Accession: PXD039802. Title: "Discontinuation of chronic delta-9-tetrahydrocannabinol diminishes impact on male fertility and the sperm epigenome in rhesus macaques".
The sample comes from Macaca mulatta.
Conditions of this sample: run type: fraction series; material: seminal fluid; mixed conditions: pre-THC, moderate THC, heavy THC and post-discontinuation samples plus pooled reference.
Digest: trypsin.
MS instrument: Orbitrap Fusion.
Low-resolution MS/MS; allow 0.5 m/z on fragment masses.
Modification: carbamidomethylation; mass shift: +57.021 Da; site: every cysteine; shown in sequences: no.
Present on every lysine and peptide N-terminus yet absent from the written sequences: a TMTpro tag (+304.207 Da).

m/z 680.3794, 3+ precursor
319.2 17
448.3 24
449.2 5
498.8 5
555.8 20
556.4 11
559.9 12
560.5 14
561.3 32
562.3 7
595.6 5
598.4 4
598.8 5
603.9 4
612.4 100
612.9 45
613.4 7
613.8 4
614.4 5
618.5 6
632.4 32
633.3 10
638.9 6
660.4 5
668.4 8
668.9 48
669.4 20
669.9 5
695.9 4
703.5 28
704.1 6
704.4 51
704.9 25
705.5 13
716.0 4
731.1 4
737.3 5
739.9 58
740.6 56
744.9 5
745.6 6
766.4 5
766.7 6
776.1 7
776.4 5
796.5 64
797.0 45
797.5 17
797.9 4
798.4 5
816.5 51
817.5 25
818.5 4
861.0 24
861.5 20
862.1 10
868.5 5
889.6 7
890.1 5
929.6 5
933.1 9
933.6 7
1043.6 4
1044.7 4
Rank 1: IAESYQNILAAIEGSR
Confidence: secure, 99%
Bond coverage: 13 of 15; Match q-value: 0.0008; Order not fixed by the main ion series: I1-A2, S4-Y5
Peak annotations: y3 = 319.2, y4 = 448.3, y5 = 561.3, y6 = 632.4, y7 = 703.5, y8 = 816.5, y9 = 929.6, y10 = 1043.6, y14++ = 776.1, b3 = 618.5, b5 = 868.5, b7++ = 555.8, b8++ = 612.4, b9++ = 668.9, b10++ = 704.4, b11++ = 739.9, b12++ = 796.5, b13++ = 861.0, b14++ = 889.6, b15++ = 933.1, y4 isotope = 449.2, y5 isotope = 562.3, y6 isotope = 633.3, y8 isotope = 817.5